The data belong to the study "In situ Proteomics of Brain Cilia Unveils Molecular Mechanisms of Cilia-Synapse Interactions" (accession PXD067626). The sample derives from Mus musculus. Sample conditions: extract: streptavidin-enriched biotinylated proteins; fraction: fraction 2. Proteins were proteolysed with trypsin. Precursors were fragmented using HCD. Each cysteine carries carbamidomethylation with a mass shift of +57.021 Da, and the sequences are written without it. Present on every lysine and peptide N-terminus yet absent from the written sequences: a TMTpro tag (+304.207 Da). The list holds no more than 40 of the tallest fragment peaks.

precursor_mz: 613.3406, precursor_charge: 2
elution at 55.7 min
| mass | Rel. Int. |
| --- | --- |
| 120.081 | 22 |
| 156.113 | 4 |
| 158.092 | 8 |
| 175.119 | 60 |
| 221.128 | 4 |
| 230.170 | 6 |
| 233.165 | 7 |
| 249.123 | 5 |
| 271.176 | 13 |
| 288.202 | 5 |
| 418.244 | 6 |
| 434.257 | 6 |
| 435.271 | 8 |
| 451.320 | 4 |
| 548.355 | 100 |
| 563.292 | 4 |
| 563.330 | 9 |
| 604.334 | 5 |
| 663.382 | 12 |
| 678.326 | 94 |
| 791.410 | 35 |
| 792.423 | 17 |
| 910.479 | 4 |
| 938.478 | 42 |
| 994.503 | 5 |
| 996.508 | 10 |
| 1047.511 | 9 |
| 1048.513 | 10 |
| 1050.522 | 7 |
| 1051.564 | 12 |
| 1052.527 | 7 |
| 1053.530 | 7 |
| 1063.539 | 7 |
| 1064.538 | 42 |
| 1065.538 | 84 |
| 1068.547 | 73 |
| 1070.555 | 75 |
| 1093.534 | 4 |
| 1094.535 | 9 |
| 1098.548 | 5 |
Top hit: EEDIFIR (50%); alternatively EEDLFLR (50%)
The I/L forms fit the peaks equally well.
Measured neutral mass: 1224.667 Da
Annotation for the first candidate: y4 = 548.355, b3 = 678.326, y1 = 175.119, b5 = 938.478, b4 = 791.410, Imm-F = 120.081, y6 = 792.423, y2-NH3 = 271.176, y5 = 663.382, b6 = 1051.564, y3 = 435.271, y1-NH3 = 158.092, b1 = 434.257, y3-NH3 = 418.244, y2 = 288.202, precursor-H2O(2+) = 604.334, a5 = 910.479